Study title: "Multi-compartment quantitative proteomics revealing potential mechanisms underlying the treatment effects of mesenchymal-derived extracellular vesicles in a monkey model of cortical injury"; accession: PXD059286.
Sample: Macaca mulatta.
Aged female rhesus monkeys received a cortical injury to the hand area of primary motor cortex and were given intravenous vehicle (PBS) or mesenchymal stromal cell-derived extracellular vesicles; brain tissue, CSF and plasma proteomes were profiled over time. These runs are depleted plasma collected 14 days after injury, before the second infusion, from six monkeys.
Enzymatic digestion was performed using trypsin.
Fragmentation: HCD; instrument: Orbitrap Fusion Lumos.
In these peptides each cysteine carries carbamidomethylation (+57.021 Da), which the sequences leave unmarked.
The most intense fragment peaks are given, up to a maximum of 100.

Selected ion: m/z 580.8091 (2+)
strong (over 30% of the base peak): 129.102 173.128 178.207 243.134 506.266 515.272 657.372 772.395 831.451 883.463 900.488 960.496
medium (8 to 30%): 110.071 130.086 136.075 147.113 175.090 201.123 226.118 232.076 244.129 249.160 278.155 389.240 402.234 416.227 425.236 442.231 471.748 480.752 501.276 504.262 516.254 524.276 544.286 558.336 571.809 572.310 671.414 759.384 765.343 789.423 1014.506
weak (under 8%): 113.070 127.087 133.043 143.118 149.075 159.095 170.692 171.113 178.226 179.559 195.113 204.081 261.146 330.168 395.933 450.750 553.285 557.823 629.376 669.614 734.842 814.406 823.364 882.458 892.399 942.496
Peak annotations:
147.11	y1
402.23	y4
558.34	y5
671.41	y6
831.45	y7
416.23	y7^2
960.50	y8
480.75	y8^2
201.12	b2
330.17	b3
759.38	b6
1014.51	b9
129.10	y1-H2O
130.09	y1-NH3
471.75	y8-H2O^2
173.13	a2
571.81	parent-H2O^2
133.04	imm C(cam)
572.31	parent-H2O^2 isotope
Peptide: SLECLRPGTK
Estimated confidence: 99%
Not ruled out: nothing close
Modified residues: only the fixed ones; Monoisotopic mass: 1159.6019 Da; Error: +1.5 ppm; Explained intensity: 36%; Bonds covered: 6 of 9; Order not shown by the fragments: S1-L2, P7-T9